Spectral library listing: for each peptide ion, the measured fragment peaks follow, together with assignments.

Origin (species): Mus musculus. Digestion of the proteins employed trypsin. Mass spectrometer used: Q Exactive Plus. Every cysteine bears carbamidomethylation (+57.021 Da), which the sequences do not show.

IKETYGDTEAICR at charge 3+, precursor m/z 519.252
'110.072' '15', '129.102' '100', '133.043' '10' "imm. C(cam)", '136.076' '74' "imm. Y"
'147.113' '11', '157.133' '16' "int(AI-CO)", '173.092' '8' "int(EA-CO)", '175.119' '56' "y1"
'185.092' '10', '185.128' '9' "int(AI)", '199.180' '18', '201.087' '13' "int(EA)"
'203.102' '15' "int(ET-CO)", '213.086' '10' "int(ET-H2O)", '217.081' '8' "int(DT)", '231.097' '19' "int(ET)"
'237.123' '14', '242.186' '9' "b2", '258.144' '10' "int(KE)", '318.122' '32' "y2-NH3"
'335.149' '80' "y2", '336.116' '9' "int(YGD)", '371.227' '9' "b3", '374.212' '16'
'387.188' '10', '411.243' '10', '448.233' '86' "y3", '487.298' '13'
'521.269' '8', '611.360' '8', '630.303' '20' "y5-H2O", '648.312' '63' "y5"
'649.324' '16', '694.298' '12', '735.347' '10', '749.361' '18' "y6"
'807.384' '18' "b7", '890.422' '9' "b8-H2O", '903.398' '10' "y8-H2O", '908.430' '8' "b8"
Chance of being right: 95%

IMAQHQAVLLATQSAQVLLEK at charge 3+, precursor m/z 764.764
'173.092' '27' "int(AT)", '185.128' '43' "int(LA)", '200.140' '21' "int(QV-CO)", '201.087' '35'
'217.137' '21' "a2", '228.134' '28' "int(QV)", '230.114' '28' "int(TQ)", '233.165' '21'
'242.150' '38', '258.145' '19' "y2-H2O", '270.145' '42', '276.155' '26' "y2"
'284.198' '32' "int(AVL)", '315.204' '22', '341.219' '20' "int(QVL)", '355.235' '21'
'389.240' '35' "y3", '482.262' '19', '502.324' '32' "y4", '709.348' '26' "b6"
'759.460' '19', '780.380' '34' "b7", '800.487' '34' "y7", '827.429' '28'
'874.495' '38', '879.452' '100' "b8", '884.453' '25', '887.517' '100' "y8"
'917.462' '18', '971.485' '42', '992.538' '98' "b9", '998.548' '31' "y9-NH3"
'1015.572' '35' "y9", '1105.623' '30' "b10", '1106.605' '28', '1116.626' '46' "y10"
'1129.606' '37', '1187.676' '25' "y11", '1189.621' '19', '1246.658' '26'
Chance of being right: 98%

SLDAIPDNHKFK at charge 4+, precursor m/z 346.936
'104.053' '13', '110.072' '21' "imm. H", '120.081' '100' "imm. F", '128.107' '12'
'129.102' '72' "y1-H2O", '130.086' '18' "y1-NH3", '136.076' '37', '147.113' '33' "y1"
'158.092' '5', '173.128' '49' "a2", '175.119' '32', '185.080' '6'
'187.071' '7' "int(DA)", '187.144' '15', '201.123' '33' "b2", '213.087' '10' "int(PD)"
'214.119' '8', '232.140' '7', '266.160' '5' "int(HK)", '272.160' '5'
'283.143' '13', '294.181' '11' "y2", '316.150' '57' "b3", '322.187' '5'
'359.192' '7', '365.215' '5', '373.219' '8', '379.210' '7'
'387.196' '38', '443.232' '14' "y7++", '446.746' '5', '464.231' '13'
'478.277' '11', '515.294' '18', '522.304' '5', '592.318' '11'
'595.263' '8', '628.381' '7', '673.377' '5' "y5", '788.401' '10' "y6"
Chance of being right: 99%

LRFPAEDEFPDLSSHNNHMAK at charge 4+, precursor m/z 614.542
'175.118' '11', '185.091' '17' "int(PD-CO)", '197.129' '8', '201.124' '10' "y2-NH3"
'213.087' '47' "int(PD)", '217.082' '8' "int(ED-CO)", '218.149' '20' "y2", '227.067' '9' "int(ED-H2O)"
'243.663' '9', '245.076' '27' "int(ED)", '253.165' '19' "b2-NH3", '270.192' '15' "b2"
'326.170' '16' "int(PDL)", '349.189' '14' "y3", '414.147' '10', '417.260' '24' "b3"
'450.881' '8' "y12+++", '487.728' '8', '501.178' '9', '501.727' '9'
'557.357' '15' "a5", '569.774' '17' "y10++", '585.350' '41' "b5", '627.289' '15' "y11++"
'667.313' '10', '675.813' '54' "y12++", '686.403' '9', '714.406' '30'
'829.420' '64' "b7", '851.386' '13' "y7", '930.474' '18', '938.420' '13' "y8"
'958.459' '100' "b8", '960.478' '8', '1025.457' '22' "y9", '1077.545' '11'
'1105.528' '15' "b9", '1106.550' '9', '1138.554' '7', '1350.646' '8'
Chance of being right: 99%

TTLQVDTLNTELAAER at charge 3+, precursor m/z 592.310
'129.102' '22', '130.065' '14', '130.086' '26', '136.076' '42'
'159.092' '25', '175.107' '16' "a2", '175.120' '41' "y1", '185.092' '20' "b2-H2O"
'187.144' '18', '203.102' '31' "b2", '216.097' '13' "int(NT)", '228.134' '17' "int(QV)"
'242.150' '28' "int(LQ)", '246.156' '99', '247.141' '30', '275.139' '38'
'298.175' '18' "b3-H2O", '302.098' '14', '304.159' '12' "y2", '341.217' '17' "int(LQV)"
'375.199' '28' "y3", '388.225' '27', '446.236' '81' "y4", '458.235' '71'
'501.305' '13', '537.312' '37', '557.304' '45', '559.320' '100' "y5"
'615.351' '16', '658.347' '16' "b6", '672.331' '23', '688.362' '46' "y6"
'741.380' '14' "b7-H2O", '759.397' '14' "b7", '789.411' '30' "y7", '801.433' '21'
'858.393' '83', '885.449' '21' "y8-H2O", '886.425' '20' "y8-NH3", '903.455' '32' "y8"
Chance of being right: 99%